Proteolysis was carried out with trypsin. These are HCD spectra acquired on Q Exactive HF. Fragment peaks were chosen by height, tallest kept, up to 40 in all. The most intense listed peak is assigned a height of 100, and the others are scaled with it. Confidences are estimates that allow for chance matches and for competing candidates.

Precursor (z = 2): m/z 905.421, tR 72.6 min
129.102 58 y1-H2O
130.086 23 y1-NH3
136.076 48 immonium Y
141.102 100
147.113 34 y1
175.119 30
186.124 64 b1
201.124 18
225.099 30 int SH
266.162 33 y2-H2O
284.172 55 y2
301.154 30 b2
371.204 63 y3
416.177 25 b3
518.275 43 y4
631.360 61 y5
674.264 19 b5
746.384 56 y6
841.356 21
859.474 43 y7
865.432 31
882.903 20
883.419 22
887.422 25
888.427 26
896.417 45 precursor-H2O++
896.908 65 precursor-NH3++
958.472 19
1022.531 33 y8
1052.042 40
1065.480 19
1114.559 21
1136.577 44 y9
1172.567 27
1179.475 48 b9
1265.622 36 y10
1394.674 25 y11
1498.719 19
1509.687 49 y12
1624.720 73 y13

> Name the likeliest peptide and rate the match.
{"(+57.02)-KDDEENYLDLFSHK": "strong, 90%"}